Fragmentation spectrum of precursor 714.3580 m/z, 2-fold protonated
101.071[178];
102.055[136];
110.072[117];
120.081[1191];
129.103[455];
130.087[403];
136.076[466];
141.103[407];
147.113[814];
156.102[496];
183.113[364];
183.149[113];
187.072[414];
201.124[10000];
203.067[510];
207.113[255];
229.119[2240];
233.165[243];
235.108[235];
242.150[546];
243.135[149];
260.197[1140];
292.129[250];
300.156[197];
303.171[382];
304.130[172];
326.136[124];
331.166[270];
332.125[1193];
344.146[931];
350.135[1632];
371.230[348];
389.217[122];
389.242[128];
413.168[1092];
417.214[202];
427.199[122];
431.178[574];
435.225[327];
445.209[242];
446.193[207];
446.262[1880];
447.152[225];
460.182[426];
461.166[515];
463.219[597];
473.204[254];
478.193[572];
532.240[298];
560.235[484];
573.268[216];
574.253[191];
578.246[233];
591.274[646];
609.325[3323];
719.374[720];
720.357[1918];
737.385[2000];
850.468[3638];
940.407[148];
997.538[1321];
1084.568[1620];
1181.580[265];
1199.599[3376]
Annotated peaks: 147.113 y1 | 260.197 y2 | 389.242 y3 | 446.262 y4 | 609.325 y5 | 737.385 y6 | 850.468 y7 | 997.538 y8 | 1084.568 y9 | 1199.599 y10 | 229.119 b2 | 344.146 b3 | 431.178 b4 | 578.246 b5 | 129.103 y1-18 | 130.087 y1-17 | 371.230 y3-18 | 719.374 y6-18 | 720.357 y6-17 | 1181.580 y10-18 | 326.136 b3-18 | 413.168 b4-18 | 560.235 b5-18 | 201.124 a2 | 187.072 internal GE | 203.067 internal DS | 207.113 internal SF-28 | 235.108 internal SF | 242.150 internal IQ | 243.135 internal EI | 292.129 internal QY | 300.156 internal GEI | 332.125 internal DSF-18 | 350.135 internal DSF | 389.217 internal FIQ | 463.219 internal IDSF | 478.193 internal QYGE | 101.071 Imm-Q | 102.055 Imm-E | 120.081 Imm-F | 136.076 Imm-Y
Leading candidate: DIDSFIQYGEIK 99%
Modifications: none | Elemental formula: C65H98N14O22 | Theoretical neutral mass: 1426.6980 Da | Precursor mass error: +2.4 ppm | Explained intensity: 88% | Source protein: Do family serine endopeptidase (FUT82_02860, A0A0B7GXS8) | Protein positions: 289-300 | Measured neutral mass: 1426.701 Da

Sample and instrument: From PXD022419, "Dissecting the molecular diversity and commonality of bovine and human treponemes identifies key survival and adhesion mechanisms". Sample conditions: organism: Treponema phagedenis; material: cell pellet. The proteins had been digested by trypsin. Spectra from Q Exactive.